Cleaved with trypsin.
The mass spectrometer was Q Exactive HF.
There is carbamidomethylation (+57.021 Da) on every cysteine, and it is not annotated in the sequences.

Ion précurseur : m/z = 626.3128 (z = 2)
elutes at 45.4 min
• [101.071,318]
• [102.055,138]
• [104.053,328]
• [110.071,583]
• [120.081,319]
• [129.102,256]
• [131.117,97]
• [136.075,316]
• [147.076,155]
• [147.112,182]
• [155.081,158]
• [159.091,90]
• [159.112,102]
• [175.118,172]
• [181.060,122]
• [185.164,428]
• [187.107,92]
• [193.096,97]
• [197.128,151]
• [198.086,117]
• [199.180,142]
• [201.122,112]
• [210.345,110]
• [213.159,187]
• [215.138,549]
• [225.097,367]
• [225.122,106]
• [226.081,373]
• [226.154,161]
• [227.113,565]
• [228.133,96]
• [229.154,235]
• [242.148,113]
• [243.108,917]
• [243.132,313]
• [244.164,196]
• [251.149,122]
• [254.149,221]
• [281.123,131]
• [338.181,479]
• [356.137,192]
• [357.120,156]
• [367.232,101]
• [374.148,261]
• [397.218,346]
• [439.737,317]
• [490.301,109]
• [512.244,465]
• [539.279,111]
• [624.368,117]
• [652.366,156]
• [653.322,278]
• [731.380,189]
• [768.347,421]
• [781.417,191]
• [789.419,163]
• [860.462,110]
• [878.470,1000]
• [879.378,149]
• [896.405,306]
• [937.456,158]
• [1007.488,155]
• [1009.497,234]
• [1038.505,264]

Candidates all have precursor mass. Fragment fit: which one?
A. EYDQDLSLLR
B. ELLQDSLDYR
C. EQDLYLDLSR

Candidate B: ELLQDSLDYR. Series b and y, matched ions: 1 for A, 7 for B and 1 for C.

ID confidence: 99%
Annotated peaks: {"y1": 175.12, "y2": 338.18, "y5": 653.32, "y6": 768.35, "y7": 896.41, "y8": 1009.50, "b2": 243.13, "y7-NH3": 879.38, "b2-H2O": 225.12, "a1": 102.06, "a2": 215.14, "immonium Q": 101.07, "immonium Y": 136.08}